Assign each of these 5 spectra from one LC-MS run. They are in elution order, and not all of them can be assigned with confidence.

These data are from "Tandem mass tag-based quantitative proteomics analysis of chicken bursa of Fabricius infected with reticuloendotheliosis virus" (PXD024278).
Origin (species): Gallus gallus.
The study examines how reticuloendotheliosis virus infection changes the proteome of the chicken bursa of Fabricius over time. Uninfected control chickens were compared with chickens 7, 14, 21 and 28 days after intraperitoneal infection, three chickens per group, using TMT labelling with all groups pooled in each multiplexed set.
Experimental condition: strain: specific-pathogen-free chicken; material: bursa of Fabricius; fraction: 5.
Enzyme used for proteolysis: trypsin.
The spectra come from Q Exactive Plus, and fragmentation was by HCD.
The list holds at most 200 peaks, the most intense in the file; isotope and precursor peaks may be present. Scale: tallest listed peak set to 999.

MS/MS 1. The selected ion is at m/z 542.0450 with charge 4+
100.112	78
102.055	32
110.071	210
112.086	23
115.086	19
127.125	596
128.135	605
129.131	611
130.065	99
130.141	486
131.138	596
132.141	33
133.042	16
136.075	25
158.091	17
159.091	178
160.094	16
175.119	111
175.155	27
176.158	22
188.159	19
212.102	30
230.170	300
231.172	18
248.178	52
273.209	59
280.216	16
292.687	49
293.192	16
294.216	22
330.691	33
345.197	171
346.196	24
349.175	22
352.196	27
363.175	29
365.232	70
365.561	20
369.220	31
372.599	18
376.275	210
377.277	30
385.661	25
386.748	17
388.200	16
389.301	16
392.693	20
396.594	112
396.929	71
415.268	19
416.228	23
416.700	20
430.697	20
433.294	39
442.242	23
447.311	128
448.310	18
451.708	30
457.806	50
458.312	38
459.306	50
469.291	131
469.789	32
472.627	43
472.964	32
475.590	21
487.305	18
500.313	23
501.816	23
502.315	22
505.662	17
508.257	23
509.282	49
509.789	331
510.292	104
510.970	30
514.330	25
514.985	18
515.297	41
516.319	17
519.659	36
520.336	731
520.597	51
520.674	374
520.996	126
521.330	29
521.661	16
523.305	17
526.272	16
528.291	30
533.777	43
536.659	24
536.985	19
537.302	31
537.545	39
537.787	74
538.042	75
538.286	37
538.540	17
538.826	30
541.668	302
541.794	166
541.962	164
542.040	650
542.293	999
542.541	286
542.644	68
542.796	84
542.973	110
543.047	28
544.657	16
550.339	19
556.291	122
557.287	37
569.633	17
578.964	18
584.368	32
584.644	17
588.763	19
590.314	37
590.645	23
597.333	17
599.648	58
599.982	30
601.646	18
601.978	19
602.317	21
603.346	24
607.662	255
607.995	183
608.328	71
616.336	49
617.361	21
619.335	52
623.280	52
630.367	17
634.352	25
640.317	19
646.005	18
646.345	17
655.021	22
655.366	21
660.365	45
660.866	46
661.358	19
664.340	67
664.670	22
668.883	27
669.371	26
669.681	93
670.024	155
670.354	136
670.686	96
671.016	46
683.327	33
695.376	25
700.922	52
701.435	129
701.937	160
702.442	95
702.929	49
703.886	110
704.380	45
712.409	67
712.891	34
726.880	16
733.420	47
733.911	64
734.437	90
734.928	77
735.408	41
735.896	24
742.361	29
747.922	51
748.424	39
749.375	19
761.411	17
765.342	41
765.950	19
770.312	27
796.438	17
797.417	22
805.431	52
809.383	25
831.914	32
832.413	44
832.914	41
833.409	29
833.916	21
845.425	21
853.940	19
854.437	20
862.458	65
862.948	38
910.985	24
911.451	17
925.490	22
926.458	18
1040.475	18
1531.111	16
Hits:
1) [TMT6plex]-DPNWSNERPNK[TMT6plex]PPR (99%)
Mass error: -1.6 ppm
Explained intensity: 50%
Source protein: Protein CASC3 (CASC3, A0A8V0ZST0)
Measured neutral mass: 2164.151 Da
Peak assignments: 175.119 y1 | 369.220 y3 | 469.291 y6²⁺ | 365.232 y7³⁺ | 668.883 y9²⁺ | 712.409 y10²⁺ | 805.431 y11²⁺ | 537.302 y11³⁺ | 862.458 y12²⁺ | 910.985 y13²⁺ | 607.662 y13³⁺ | 345.197 b1 | 442.242 b2 | 556.291 b3 | 742.361 b4 | 599.648 b11³⁺ | 664.340 b13³⁺ | 158.091 y1-NH3 | 352.196 y3-NH3 | 538.826 y7-NH3²⁺ | 603.346 y8-NH3²⁺ | 660.365 y9-NH3²⁺ | 703.886 y10-NH3²⁺ | 796.438 y11-H2O²⁺ | 853.940 y12-NH3²⁺ | 528.291 a3 | 537.545 parent-H2O⁴⁺ | 537.787 parent-NH3⁴⁺ | 542.040 parent⁴⁺ | 102.055 E immonium | 112.086 R-NH3 immonium | 159.091 W immonium | 230.170 whole tag | 127.125 reporter ion | 128.135 reporter ion | 129.131 reporter ion | 130.141 reporter ion | 131.138 reporter ion | 132.141 reporter ion isotope | 160.094 W immonium isotope | 231.172 whole tag isotope | 469.789 y6²⁺ isotope | 538.042 parent-NH3⁴⁺ isotope | 542.293 parent⁴⁺ isotope | 542.541 parent⁴⁺ 2nd isotope | 542.796 parent⁴⁺ 3rd isotope | 599.982 b11³⁺ isotope | 607.995 y13³⁺ isotope | 608.328 y13³⁺ 2nd isotope | 660.866 y9-NH3²⁺ isotope | 664.670 b13³⁺ isotope | 854.437 y12-NH3²⁺ isotope

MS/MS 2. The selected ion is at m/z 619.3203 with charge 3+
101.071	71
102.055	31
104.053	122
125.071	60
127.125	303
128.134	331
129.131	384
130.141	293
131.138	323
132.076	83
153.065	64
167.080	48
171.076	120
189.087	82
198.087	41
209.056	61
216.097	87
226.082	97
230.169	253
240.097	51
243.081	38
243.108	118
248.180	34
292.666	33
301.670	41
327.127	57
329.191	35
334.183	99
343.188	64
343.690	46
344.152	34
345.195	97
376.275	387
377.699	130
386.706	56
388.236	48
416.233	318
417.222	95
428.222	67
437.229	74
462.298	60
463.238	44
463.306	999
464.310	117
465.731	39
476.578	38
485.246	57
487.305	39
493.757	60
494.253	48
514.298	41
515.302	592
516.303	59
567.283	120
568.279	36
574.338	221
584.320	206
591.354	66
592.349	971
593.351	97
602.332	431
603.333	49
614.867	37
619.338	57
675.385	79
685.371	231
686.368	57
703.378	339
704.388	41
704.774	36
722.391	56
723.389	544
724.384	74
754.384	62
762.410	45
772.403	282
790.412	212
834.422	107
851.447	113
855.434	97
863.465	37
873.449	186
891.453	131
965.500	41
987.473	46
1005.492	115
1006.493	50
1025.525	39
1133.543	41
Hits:
1) [TMT6plex]-DAVSTSTNQMESK[TMT6plex] (99%)
Mass error: -0.4 ppm
Explained intensity: 80%
Source protein: Kinectin (KTN1, Q90631)
Measured neutral mass: 1854.939 Da
Peak assignments: 376.275 y1 | 463.306 y2 | 592.349 y3 | 723.389 y4 | 851.447 y5 | 965.500 y6 | 345.195 b1 | 416.233 b2 | 515.302 b3 | 602.332 b4 | 703.378 b5 | 790.412 b6 | 891.453 b7 | 1005.492 b8 | 574.338 y3-H2O | 834.422 y5-NH3 | 417.222 y5-H2O²⁺ | 568.279 y8-H2O²⁺ | 584.320 b4-H2O | 685.371 b5-H2O | 772.403 b6-H2O | 873.449 b7-H2O | 388.236 a2 | 487.305 a3 | 675.385 a5 | 863.465 a7 | 171.076 int ST-H2O | 189.087 int ST | 198.087 int TN-H2O | 216.097 int TN | 243.108 int NQ | 101.071 Q immonium | 102.055 E immonium | 104.053 M immonium | 230.169 whole tag | 127.125 reporter ion | 128.134 reporter ion | 129.131 reporter ion | 130.141 reporter ion | 131.138 reporter ion | 464.310 y2 isotope | 516.303 b3 isotope | 593.351 y3 isotope | 603.333 b4 isotope | 704.388 b5 isotope | 1006.493 b8 isotope

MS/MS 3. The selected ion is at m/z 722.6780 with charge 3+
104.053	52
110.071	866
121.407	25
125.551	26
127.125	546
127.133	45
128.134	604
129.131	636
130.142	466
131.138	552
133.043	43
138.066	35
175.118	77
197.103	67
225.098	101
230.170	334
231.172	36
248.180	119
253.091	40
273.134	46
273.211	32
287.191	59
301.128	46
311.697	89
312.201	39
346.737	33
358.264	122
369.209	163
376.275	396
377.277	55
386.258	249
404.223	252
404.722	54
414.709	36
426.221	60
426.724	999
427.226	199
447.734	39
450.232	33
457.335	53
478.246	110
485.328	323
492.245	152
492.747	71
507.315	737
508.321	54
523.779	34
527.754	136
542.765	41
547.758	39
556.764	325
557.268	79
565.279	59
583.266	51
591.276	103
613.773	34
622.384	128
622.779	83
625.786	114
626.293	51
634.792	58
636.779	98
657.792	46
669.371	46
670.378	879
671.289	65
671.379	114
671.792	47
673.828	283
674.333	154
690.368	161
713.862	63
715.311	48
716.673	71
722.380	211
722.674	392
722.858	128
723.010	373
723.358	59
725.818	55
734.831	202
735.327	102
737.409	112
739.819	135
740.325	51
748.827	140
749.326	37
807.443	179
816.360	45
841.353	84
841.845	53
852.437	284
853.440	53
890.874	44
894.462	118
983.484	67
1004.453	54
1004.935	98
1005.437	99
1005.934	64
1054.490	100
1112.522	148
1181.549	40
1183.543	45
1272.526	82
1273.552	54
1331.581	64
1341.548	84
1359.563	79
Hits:
1) [TMT6plex]-GVVHDDMEC[Carbamidomethyl]SHYMK[TMT6plex] (99%)
Mass error: +0.6 ppm
Explained intensity: 80%
Source protein: Methionine aminopeptidase 2 (METAP2, A0A8V0YJE7)
Measured neutral mass: 2165.012 Da
Peak assignments: 376.275 y1 | 507.315 y2 | 670.378 y3 | 807.443 y4 | 404.223 y4²⁺ | 894.462 y5 | 447.734 y5²⁺ | 1054.490 y6 | 527.754 y6²⁺ | 1183.543 y7 | 657.792 y8²⁺ | 715.311 y9²⁺ | 841.353 y11²⁺ | 890.874 y12²⁺ | 287.191 b1 | 386.258 b2 | 485.328 b3 | 622.384 b4 | 311.697 b4²⁺ | 737.409 b5 | 369.209 b5²⁺ | 852.437 b6 | 426.724 b6²⁺ | 983.484 b7 | 492.245 b7²⁺ | 1112.522 b8 | 556.764 b8²⁺ | 636.779 b9²⁺ | 1359.563 b10 | 748.827 b11²⁺ | 583.266 y7-H2O²⁺ | 547.758 b8-H2O²⁺ | 671.289 b10-H2O²⁺ | 739.819 b11-H2O²⁺ | 358.264 a2 | 457.335 a3 | 1331.581 a10 | 716.673 parent-H2O³⁺ | 722.674 parent³⁺ | 197.103 int SH-CO | 225.098 int SH | 253.091 int HD | 273.134 int HY-CO | 301.128 int HY | 104.053 M immonium | 110.071 H immonium | 133.043 C(cam) immonium | 230.170 whole tag | 127.125 reporter ion | 127.133 reporter ion | 128.134 reporter ion | 129.131 reporter ion | 130.142 reporter ion | 131.138 reporter ion | 231.172 whole tag isotope | 312.201 b4²⁺ isotope | 377.277 y1 isotope | 404.722 y4²⁺ isotope | 427.226 b6²⁺ isotope | 492.747 b7²⁺ isotope | 508.321 y2 isotope | 557.268 b8²⁺ isotope | 671.379 y3 isotope | 671.792 b10-H2O²⁺ isotope | 723.010 parent³⁺ isotope | 740.325 b11-H2O²⁺ isotope | 749.326 b11²⁺ isotope | 853.440 b6 isotope

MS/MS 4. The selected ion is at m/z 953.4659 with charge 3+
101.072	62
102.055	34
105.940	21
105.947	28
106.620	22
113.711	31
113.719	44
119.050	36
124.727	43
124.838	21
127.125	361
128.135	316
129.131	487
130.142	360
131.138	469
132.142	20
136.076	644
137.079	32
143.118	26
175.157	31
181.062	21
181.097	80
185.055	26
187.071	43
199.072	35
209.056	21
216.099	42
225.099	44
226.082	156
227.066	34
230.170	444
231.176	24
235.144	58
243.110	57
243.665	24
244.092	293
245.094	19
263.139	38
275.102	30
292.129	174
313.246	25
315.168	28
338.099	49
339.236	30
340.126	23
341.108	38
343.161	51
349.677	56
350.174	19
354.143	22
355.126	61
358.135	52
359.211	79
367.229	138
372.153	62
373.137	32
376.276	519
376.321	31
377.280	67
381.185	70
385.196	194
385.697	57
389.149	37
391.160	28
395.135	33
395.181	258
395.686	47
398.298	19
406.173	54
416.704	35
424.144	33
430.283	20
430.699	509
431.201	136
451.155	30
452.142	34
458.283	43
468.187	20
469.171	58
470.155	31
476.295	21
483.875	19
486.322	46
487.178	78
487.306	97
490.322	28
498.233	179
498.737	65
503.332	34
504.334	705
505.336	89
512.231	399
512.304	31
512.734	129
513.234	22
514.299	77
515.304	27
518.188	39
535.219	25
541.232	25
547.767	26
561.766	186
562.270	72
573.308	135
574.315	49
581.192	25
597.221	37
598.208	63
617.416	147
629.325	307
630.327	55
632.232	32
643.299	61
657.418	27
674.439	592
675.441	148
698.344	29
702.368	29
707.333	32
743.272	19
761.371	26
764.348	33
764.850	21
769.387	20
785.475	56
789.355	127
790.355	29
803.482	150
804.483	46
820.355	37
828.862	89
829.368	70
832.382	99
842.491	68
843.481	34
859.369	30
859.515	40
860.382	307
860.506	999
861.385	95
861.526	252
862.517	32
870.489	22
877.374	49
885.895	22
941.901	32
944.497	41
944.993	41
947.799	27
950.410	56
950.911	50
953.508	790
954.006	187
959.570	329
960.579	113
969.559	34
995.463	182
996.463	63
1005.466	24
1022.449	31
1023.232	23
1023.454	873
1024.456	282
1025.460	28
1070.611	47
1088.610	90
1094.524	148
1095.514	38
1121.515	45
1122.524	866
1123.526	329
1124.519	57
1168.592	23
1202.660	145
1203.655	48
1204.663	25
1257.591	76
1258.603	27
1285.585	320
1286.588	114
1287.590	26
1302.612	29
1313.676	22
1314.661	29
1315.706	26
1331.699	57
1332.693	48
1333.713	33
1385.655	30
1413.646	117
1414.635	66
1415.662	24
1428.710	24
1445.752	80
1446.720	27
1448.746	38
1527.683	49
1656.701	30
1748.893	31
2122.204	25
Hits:
1) [TMT6plex]-HFDC[Carbamidomethyl]AYVYQNENEVGEGIQK[TMT6plex] (99%)
Mass error: +0.4 ppm
Explained intensity: 76%
Source protein: aldose reductase (AKR1B1, A0A8V0YJV4)
Measured neutral mass: 2857.376 Da
Peak assignments: 376.276 y1 | 504.334 y2 | 617.416 y3 | 674.439 y4 | 803.482 y5 | 860.506 y6 | 959.570 y7 | 1088.610 y8 | 1202.660 y9 | 1331.699 y10 | 1445.752 y11 | 367.229 b1 | 514.299 b2 | 629.325 b3 | 315.168 b3²⁺ | 789.355 b4 | 395.181 b4²⁺ | 430.699 b5²⁺ | 1023.454 b6 | 512.231 b6²⁺ | 1122.524 b7 | 561.766 b7²⁺ | 1285.585 b8 | 643.299 b8²⁺ | 1413.646 b9 | 707.333 b9²⁺ | 1527.683 b10 | 764.348 b10²⁺ | 828.862 b11²⁺ | 885.895 b12²⁺ | 950.410 b13²⁺ | 486.322 y2-H2O | 487.306 y2-NH3 | 657.418 y4-NH3 | 785.475 y5-H2O | 842.491 y6-H2O | 843.481 y6-NH3 | 1070.611 y8-H2O | 1313.676 y10-H2O | 1314.661 y10-NH3 | 1428.710 y11-NH3 | 820.355 b11-NH3²⁺ | 877.374 b12-NH3²⁺ | 941.901 b13-NH3²⁺ | 339.236 a1 | 995.463 a6 | 1094.524 a7 | 1257.591 a8 | 1385.655 a9 | 947.799 parent-NH3³⁺ | 187.071 int GE | 216.099 int NE-CO | 226.082 int NE-H2O | 235.144 int YV-CO | 243.110 int QN | 244.092 int NE | 263.139 int YV | 292.129 int YQ | 340.126 int NEN-H2O | 343.161 int NEV | 354.143 int QNE-H2O | 355.126 int ENE-H2O | 358.135 int NEN | 372.153 int QNE | 373.137 int ENE | 406.173 int YQN | 487.178 int NENE | 101.072 Q immonium | 102.055 E immonium | 136.076 Y immonium | 230.170 whole tag | 127.125 reporter ion | 128.135 reporter ion | 129.131 reporter ion | 130.142 reporter ion | 131.138 reporter ion | 132.142 reporter ion isotope | 137.079 Y immonium isotope | 231.176 whole tag isotope | 245.094 int NE isotope | 377.280 y1 isotope | 395.686 b4²⁺ isotope | 431.201 b5²⁺ isotope | 505.336 y2 isotope | 512.734 b6²⁺ isotope | 513.234 b6²⁺ 2nd isotope | 515.304 b2 isotope | 562.270 b7²⁺ isotope | 630.327 b3 isotope | 675.441 y4 isotope | 764.850 b10²⁺ isotope | 790.355 b4 isotope | 804.483 y5 isotope | 829.368 b11²⁺ isotope | 950.911 b13²⁺ isotope | 960.579 y7 isotope | 996.463 a6 isotope | 1024.456 b6 isotope | 1025.460 b6 2nd isotope | 1123.526 b7 isotope | 1124.519 b7 2nd isotope | 1203.655 y9 isotope | 1204.663 y9 2nd isotope | 1258.603 a8 isotope | 1286.588 b8 isotope | 1287.590 b8 2nd isotope | 1332.693 y10 isotope

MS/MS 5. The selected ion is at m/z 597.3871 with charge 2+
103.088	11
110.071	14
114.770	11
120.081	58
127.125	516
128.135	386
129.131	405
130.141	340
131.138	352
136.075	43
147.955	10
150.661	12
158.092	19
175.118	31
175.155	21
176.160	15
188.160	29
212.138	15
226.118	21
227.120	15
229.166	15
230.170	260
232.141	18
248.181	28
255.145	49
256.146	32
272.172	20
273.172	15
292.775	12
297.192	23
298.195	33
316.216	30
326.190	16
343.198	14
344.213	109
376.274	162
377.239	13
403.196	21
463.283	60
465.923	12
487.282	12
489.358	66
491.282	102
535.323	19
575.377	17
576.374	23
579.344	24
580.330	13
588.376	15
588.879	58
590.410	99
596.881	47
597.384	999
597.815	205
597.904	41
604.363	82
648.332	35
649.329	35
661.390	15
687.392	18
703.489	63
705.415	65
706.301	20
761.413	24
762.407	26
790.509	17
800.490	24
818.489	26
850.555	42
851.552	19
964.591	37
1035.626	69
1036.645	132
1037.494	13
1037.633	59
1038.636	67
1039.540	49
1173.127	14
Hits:
1) [TMT6plex]-GFGLTLK[TMT6plex] (70%)
2) [TMT6plex]-GGFLTLK[TMT6plex] (15%)
Measured neutral mass: 1192.760 Da
Peak assignments (best match): 376.274 y1 | 489.358 y2 | 590.410 y3 | 703.489 y4 | 491.282 b3 | 604.363 b4 | 705.415 b5 | 818.489 b6 | 687.392 b5-H2O | 800.490 b6-H2O | 463.283 a3 | 588.376 parent-H2O²⁺ | 588.879 parent-NH3²⁺ | 597.384 parent²⁺ | 120.081 F immonium | 230.170 whole tag | 127.125 reporter ion | 128.135 reporter ion | 129.131 reporter ion | 130.141 reporter ion | 131.138 reporter ion